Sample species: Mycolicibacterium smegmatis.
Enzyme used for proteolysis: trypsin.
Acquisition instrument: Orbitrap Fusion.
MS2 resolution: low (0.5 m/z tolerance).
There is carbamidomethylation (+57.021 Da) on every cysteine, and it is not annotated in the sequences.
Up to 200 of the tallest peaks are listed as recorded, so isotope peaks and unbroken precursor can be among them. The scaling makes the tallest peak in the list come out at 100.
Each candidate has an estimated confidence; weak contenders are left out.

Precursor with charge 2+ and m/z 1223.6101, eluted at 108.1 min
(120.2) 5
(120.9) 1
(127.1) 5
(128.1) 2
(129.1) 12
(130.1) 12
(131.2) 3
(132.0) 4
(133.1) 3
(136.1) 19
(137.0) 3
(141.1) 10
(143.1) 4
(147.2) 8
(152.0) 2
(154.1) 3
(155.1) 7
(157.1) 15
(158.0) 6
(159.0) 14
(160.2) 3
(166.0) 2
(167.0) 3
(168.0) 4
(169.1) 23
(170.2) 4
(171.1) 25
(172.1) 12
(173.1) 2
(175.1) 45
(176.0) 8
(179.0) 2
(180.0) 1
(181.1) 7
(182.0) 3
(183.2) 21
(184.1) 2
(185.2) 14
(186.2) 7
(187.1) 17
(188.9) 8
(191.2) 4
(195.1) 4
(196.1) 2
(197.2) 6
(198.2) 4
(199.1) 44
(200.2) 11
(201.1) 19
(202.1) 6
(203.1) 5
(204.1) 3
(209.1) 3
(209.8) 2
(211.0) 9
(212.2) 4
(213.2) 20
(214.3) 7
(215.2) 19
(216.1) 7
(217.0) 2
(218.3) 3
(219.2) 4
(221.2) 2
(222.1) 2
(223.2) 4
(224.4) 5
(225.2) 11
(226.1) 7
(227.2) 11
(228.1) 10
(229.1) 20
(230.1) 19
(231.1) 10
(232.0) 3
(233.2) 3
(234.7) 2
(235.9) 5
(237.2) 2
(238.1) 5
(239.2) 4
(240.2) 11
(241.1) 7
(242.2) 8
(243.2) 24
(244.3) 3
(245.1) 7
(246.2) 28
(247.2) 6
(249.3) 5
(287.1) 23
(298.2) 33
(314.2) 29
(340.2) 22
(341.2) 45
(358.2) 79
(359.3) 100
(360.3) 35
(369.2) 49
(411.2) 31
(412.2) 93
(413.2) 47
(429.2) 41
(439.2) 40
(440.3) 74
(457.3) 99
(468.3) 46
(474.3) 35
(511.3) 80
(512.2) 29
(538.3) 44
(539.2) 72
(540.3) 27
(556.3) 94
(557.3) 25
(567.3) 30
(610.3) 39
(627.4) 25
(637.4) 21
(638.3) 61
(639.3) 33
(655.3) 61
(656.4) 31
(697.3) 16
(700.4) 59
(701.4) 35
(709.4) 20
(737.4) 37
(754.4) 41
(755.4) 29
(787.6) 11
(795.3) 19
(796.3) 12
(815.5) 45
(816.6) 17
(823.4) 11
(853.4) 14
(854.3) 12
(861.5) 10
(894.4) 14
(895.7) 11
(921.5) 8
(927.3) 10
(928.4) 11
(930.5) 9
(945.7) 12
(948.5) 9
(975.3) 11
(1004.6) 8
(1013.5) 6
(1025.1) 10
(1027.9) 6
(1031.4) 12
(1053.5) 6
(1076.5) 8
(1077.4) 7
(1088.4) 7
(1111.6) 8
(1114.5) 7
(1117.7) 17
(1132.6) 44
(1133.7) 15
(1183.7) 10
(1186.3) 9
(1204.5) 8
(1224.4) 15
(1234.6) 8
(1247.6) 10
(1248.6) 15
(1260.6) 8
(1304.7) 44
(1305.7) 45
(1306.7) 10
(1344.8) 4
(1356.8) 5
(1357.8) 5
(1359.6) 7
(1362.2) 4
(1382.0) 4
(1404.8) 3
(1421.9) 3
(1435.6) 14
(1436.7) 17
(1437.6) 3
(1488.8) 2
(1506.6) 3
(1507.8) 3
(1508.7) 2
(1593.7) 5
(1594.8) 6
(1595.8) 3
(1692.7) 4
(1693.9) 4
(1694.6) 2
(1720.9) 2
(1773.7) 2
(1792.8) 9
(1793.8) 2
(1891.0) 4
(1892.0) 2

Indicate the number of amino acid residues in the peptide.
24 residues.

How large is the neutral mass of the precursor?
2445.206 Da, i.e. (m/z − 1.00728) × 2.

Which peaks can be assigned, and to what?
mz,ion
175.1,y1 +R
246.2,y2 +A
359.3,y3 +L
474.3,y4 +D
700.4,y6 +LL
815.5,y7 +D
930.5,y8 +D
1031.4,y9 +T
1132.6,y10 +T
1247.6,y11 +D
1304.7,y12 +G
1435.6,y13 +M
1593.7,y15 +SA
1891.0,y18 +VVV
129.1,b2 +AG
243.2,b3 +N
358.2,b4 +D
457.3,b5 +V
556.3,b6 +V
655.3,b7 +V
754.4,b8 +V
853.4,b9 +V
157.1,y1-H2O
229.1,y2-NH3
1013.5,y9-H2O
225.2,b3-H2O
340.2,b4-H2O
439.2,b5-H2O
440.3,b5-NH3
538.3,b6-H2O
539.2,b6-NH3
637.4,b7-H2O
638.3,b7-NH3
737.4,b8-NH3
215.2,a3
429.2,a5
627.4,a7
341.2,y3-H2O or b4-NH3
360.3,y3 isotope
540.3,b6-NH3 isotope
557.3,b6 isotope
639.3,b7-NH3 isotope
656.4,b7 isotope
701.4,y6 isotope
816.6,y7 isotope
1133.7,y10 isotope
1594.8,y15 isotope
1892.0,y18 isotope

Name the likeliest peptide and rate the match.
AGNDVVVVVSAMGDTTDDLLDLAR - almost certain

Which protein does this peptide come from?
Aspartokinase (ask, I7GFK4), residues 32 to 55.

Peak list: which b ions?
b2, b3, b4, b5, b6, b7, b8 and b9.

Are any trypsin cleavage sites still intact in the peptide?
None were missed.

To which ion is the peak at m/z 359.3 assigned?
It is y3 at m/z 359.3: the last 3 residues (LAR), charge 1+.